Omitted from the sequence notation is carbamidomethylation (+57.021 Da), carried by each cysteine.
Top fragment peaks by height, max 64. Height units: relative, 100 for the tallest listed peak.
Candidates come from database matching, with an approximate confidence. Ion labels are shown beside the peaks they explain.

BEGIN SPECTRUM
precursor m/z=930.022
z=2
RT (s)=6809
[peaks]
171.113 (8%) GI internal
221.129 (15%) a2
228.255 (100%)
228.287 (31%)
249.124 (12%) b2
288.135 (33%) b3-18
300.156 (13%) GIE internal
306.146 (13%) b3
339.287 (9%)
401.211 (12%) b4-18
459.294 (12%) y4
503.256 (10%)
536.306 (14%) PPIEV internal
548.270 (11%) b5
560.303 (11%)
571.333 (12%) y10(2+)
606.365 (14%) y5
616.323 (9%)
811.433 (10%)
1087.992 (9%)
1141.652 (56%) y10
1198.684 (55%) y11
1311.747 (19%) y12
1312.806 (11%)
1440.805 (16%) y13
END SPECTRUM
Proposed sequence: FTGIELGPPIEVFALQK (confidence 0.99)
Mods: none | Elemental formula: C89H139N19O24 | Share of listed intensity explained: 61% | Bond coverage: 8 of 16 | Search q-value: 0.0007

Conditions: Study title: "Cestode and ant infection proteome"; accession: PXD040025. The sample was sourced from Temnothorax nylanderi. The protease used was trypsin. The instrument was Q Exactive HF, and the fragmentation method was HCD.